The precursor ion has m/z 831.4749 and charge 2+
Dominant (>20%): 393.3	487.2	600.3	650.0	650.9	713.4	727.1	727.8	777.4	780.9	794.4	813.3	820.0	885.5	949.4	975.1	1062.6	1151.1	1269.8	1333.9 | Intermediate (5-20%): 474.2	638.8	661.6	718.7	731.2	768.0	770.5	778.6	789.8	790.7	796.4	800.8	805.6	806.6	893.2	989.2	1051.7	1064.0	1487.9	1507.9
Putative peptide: (tmt)-VSALLGN(deam)GVLDAFR
Conf.: high
Mods: a TMT 6/10/11-plex tag on the N-terminus and deamidation on N7
Chemical formula: C72[13C]4H125N18[15N]O22
Theoretical neutral mass: 1660.9351 Da
Explained intensity: 43%
Bond coverage: 8 of 13
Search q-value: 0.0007
Protein's organism: Paratrimastix pyriformis
Neutral mass: 1660.935 Da
Order not shown by the fragments: S2-A3, G8-D11, A12-F13
Annotated peaks: y3 at 393.3 | b3 at 487.2 | b4 at 600.3 | b5 at 713.4 | b6 at 770.5 | y7 at 777.4 | b7 at 885.5 | y9 at 949.4 | y10 at 1062.6 | b11 at 1269.8 | y13 at 1333.9 | b13 at 1487.9

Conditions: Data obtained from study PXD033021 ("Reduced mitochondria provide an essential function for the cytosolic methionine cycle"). Sampled organism(s): Paratrimastix pyriformis. Recorded for this sample: material: cells; tmt channels: differential centrifugation subcellular fractions (LOPIT). Digest: trypsin. How were the spectra acquired? On Orbitrap Fusion, using CID. Expect fragment mass errors of up to 0.5 m/z.